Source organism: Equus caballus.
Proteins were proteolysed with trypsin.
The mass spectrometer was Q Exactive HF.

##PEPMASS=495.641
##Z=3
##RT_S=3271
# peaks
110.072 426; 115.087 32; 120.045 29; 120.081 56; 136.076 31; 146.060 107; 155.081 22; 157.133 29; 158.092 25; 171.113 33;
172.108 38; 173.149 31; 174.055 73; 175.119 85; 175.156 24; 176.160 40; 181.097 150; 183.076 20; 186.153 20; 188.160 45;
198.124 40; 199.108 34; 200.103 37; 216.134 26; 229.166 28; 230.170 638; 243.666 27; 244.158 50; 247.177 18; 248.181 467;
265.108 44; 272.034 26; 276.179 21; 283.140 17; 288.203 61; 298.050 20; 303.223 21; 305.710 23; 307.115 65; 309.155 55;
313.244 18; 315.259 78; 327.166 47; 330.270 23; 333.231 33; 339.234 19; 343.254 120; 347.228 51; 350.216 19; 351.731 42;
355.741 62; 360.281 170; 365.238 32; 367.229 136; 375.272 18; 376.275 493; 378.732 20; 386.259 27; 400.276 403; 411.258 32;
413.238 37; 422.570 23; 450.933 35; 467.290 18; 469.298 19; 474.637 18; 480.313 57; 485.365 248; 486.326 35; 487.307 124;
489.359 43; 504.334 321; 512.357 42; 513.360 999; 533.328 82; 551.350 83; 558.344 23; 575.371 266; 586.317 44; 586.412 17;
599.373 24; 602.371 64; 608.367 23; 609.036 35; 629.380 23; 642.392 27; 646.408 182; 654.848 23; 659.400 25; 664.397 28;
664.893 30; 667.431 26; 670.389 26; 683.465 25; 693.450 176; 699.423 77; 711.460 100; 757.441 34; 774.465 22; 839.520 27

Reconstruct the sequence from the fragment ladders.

The precursor has m/z 495.641 and charge 3+, which gives a neutral mass of 1483.901 Da.

y-ion series, C-terminus onward, starting at 19.018 (water plus a proton):
y1 376.275: +357.257 = K(+229.16)
y2 504.334: +128.059 = Q
y3 575.371: +71.037 = A
y4 646.408: +71.037 = A
y5 774.465: +128.057 = Q
Going from the last y ion to the whole peptide (MH+): 710.44 = an unassigned stretch

b ladder from the N-terminus, baseline proton = 1.007:
b1 343.254: +342.247 = L/I with the terminal +229.16
b2 400.276: +57.022 = G
b3 513.360: +113.084 = L/I
b5 711.460: +198.100 = tentatively P + T, order unknown
b6 839.520: +128.060 = Q

These steps get as far as [+229.1629]-LGL(198.100 Da)QAAQK[+229.1629], leaving the gaps open. Leu and Ile weigh the same, so both are written L.

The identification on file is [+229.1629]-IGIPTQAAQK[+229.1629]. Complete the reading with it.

PT weighs 198.100, for the gap of 198.100.
The whole peptide comes to 1483.913 Da, against 1483.901 measured.

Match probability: 0.99
Assignments:
171.113 internal-GI
172.108 internal-QA-CO
181.097 internal-PT-H2O
199.108 internal-PT
200.103 internal-QA
230.170 tag ion
244.158 y2-NH3(2+)
309.155 internal-PTQ-H2O
315.259 a1
327.166 internal-PTQ
343.254 b1
376.275 y1
400.276 b2
485.365 a3
486.326 y2-H2O
487.307 y2-NH3
504.334 y2
513.360 b3
558.344 y3-NH3
575.371 y3
629.380 y4-NH3
646.408 y4
683.465 a5
693.450 b5-H2O
711.460 b5
757.441 y5-NH3
774.465 y5
839.520 b6